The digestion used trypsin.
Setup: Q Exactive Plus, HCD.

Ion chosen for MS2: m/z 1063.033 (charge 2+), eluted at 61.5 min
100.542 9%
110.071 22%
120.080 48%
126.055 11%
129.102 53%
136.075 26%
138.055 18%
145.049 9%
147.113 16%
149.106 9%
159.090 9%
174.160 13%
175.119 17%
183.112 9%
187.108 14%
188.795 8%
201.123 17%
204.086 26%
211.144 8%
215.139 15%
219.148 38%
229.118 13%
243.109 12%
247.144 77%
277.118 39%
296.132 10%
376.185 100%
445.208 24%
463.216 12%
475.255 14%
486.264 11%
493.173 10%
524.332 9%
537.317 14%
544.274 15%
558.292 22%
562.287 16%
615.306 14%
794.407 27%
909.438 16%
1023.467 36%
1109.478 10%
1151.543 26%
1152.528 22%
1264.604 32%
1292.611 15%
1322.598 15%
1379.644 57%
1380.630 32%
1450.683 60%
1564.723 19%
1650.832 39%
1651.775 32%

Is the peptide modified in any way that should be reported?
The answer is no.

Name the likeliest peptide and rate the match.
VFEVSLADLQNDEQSFRK
Match probability: 0.99

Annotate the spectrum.
120.080: immonium F, 129.102: y1-H2O, 147.113: y1, 183.112: int. SL-H2O, 187.108: int. VS, 201.123: int. SL, 219.148: a2, 229.118: int. EV, 243.109: int. QN, 247.144: b2, 277.118: int. FE, 376.185: b3, 463.216: int. FEVS, 475.255: b4, 537.317: y4, 544.274: b5-H2O, 562.287: b5, 794.407: y6, 909.438: y7, 1023.467: y8, 1151.543: y9, 1264.604: y10, 1379.644: y11, 1450.683: y12, 1650.832: y14

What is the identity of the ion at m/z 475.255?
That's b4 at m/z 475.255, in other words the first 4 residues (VFEV), charge 1+.

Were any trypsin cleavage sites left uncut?
The missed-cleavage count is 1, with no cut after R17.

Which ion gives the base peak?
What appears at m/z 376.185 is b3, namely the first 3 residues (VFE), charge 1+.